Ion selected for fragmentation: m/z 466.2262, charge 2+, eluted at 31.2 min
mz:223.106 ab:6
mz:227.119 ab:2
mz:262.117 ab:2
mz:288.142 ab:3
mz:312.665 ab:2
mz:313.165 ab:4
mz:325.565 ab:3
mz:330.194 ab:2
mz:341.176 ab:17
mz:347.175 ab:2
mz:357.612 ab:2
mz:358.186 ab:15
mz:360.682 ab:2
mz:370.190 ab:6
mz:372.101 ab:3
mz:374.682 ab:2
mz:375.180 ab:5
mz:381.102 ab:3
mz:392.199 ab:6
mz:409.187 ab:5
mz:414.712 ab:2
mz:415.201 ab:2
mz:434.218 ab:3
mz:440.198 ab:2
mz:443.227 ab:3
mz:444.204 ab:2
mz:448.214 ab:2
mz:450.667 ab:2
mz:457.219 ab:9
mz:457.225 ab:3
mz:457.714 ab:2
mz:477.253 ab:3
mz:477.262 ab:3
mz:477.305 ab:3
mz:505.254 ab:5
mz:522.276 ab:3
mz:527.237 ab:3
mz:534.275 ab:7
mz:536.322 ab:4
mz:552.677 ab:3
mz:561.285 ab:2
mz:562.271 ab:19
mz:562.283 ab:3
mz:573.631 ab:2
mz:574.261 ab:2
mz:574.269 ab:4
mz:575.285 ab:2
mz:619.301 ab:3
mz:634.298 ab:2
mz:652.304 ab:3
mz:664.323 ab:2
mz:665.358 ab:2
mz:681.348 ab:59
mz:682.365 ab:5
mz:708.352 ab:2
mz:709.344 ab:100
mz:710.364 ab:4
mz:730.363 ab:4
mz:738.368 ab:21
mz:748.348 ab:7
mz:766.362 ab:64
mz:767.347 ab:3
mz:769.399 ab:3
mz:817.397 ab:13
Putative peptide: GGSRFGFGF
Match confidence: firm, 99%
Modifications: none | Calculated monoisotopic mass: 930.4348 Da | Matched intensity: 71% | Bonds covered: 7 of 8 | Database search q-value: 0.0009 | Source protein: A-kinase anchor protein 8-like (Akap8l, Q9R0L7) | Protein positions: 245-253 | Taxon: Mus musculus | Measured neutral mass: 930.438 Da | Order not shown by the fragments: none
Identified fragments: 223.106 y2 +GF, 574.269 y5 +FGF, 730.363 y6 +R, 817.397 y7 +S, 358.186 b4, 505.254 b5 +F, 562.271 b6 +G, 709.344 b7 +F, 766.362 b8 +G, 409.187 y4-H2O, 748.348 b8-H2O, 374.682 b8-H2O++, 477.253 a5, 534.275 a6, 681.348 a7, 738.368 a8, 457.219 precursor-H2O++, 457.714 precursor-NH3++, 262.117 GFG internal

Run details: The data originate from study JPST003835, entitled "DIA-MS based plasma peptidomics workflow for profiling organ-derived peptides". The sample was sourced from Mus musculus. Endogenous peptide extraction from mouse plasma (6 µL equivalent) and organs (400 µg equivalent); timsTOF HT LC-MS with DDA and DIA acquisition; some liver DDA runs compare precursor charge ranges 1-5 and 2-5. Conditions of this sample: material: plasma; extract: endogenous peptide extract. No enzymatic digestion preceded the measurement of these peptides. Instrument = timsTOF HT.